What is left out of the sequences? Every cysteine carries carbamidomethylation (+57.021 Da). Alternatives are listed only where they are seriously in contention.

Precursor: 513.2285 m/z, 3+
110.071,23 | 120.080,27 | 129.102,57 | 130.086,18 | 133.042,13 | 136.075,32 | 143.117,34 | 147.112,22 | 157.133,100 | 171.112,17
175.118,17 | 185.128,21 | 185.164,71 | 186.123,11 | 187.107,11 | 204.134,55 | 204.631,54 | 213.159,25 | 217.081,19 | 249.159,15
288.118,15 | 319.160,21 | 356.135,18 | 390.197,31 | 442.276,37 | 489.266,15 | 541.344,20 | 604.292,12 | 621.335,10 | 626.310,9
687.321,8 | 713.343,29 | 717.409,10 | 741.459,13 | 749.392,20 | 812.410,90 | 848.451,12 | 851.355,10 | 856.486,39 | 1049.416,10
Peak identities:
y1 147.112
y2 204.134
y3 319.160
y4 390.197
y5 489.266
y6 604.292
y8 851.355
b2 185.128
b5 687.321
b8 1049.416
y1-H2O 129.102
y1-NH3 130.086
y2-H2O 186.123
y2-NH3 187.107
a2 157.133
imm(H) 110.071
imm(F) 120.080
imm(C(cam)) 133.042
Best match: ALW[Dioxidation]HFSCDVADGK
Certainty: good
Other possibilities: nothing close
Modifications: dioxidation on W3
Monoisotopic mass: 1536.6667 Da
Precursor mass error: -2.0 ppm
Protein's organism: Mus musculus

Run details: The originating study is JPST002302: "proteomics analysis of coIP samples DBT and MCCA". Sample source (organism): Mus musculus. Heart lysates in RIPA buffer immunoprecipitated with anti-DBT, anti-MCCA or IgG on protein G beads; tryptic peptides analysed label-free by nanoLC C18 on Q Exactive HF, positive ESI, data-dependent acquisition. Proteins were proteolysed with trypsin. The spectra were recorded with HCD fragmentation.